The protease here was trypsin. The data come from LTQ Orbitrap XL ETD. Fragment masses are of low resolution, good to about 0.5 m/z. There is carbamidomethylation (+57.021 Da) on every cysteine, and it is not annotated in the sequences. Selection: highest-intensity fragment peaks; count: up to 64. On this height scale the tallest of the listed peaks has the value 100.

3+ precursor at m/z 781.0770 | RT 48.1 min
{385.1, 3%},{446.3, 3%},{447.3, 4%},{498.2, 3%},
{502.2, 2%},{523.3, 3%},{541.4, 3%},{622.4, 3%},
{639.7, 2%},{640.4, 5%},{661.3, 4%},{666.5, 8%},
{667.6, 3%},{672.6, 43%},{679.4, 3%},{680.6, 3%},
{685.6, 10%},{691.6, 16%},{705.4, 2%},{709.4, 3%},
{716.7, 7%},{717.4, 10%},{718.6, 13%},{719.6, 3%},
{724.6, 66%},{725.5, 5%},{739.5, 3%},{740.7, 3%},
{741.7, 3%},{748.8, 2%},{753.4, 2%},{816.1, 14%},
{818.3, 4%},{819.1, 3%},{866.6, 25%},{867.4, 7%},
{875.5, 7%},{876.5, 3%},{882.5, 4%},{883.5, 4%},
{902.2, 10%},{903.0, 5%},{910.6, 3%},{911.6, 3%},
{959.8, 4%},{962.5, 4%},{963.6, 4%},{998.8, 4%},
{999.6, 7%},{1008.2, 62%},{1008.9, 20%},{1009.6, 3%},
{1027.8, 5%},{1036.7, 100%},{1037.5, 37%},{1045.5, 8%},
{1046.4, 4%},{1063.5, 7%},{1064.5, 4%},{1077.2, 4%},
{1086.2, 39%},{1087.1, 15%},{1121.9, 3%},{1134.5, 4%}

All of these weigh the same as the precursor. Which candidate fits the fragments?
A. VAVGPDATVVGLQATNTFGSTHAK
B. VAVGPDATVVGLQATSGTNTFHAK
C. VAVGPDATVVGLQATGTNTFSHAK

B, VAVGPDATVVGLQATSGTNTFHAK. b and y ion matches: 12 for A, 16 for B and 12 for C.

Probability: 0.99
Peak identities: 502.2 -> y4 | 672.6 -> y20^3 | 685.6 -> y21-H2O^3 | 691.6 -> y21^3 | 717.4 -> y6 | 718.6 -> y22-H2O^3 | 724.6 -> y22^3 | 816.1 -> y16^2 | 818.3 -> y7 | 866.6 -> y17^2 | 875.5 -> y8 | 876.5 -> y8 isotope | 902.2 -> y18^2 | 962.5 -> y9 | 1008.2 -> y20^2 | 1036.7 -> y21^2 | 1045.5 -> y10-H2O | 1046.4 -> y10-H2O isotope | 1063.5 -> y10 | 1064.5 -> y10 isotope | 1086.2 -> y22^2 | 1134.5 -> y11